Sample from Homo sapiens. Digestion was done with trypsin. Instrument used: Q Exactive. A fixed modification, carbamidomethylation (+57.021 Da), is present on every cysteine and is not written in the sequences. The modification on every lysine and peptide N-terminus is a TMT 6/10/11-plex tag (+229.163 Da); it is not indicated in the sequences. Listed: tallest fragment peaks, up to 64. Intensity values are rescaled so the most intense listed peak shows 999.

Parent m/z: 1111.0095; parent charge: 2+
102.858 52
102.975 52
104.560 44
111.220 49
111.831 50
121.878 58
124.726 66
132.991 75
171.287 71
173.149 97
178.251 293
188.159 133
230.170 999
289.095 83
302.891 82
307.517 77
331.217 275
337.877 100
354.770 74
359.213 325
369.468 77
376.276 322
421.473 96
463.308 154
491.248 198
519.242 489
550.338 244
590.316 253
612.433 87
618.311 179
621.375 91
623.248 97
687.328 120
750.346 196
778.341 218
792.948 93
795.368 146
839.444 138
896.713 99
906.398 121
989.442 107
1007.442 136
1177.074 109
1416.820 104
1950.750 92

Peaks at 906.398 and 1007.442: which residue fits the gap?
A residue mass of 101.048, that of threonine (T), matches the observed gap of 101.044.

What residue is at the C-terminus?
Residue: lysine (K).

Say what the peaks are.
376.28  y1+ +K
463.31  y2+ +S
550.34  y3+ +S
621.38  y4+ +A
839.44  y6+ +SM
359.21  b1+ +E
519.24  b2+ +C
618.31  b3+ +V
778.34  b4+ +C
906.40  b5+ +Q
1007.44  b6+ +T
989.44  b6-H2O+
331.22  a1+
491.25  a2+
590.32  a3+
750.35  a4+
289.10  internal CQ
230.17  tag ion

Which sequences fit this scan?
1. ECVCQTCSQSMASSK | 99%

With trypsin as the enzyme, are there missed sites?
Missed sites: 0.

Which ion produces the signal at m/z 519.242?
Ion: b2+. m/z: 519.242. Corresponds to the first 2 residues (EC), charge 1+.

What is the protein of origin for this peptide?
Actin-binding LIM protein 3 (ABLIM3, O94929), residues 127 to 141.

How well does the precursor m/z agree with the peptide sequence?
The calculated m/z comes out at 1111.0097, for an error of -0.2 ppm.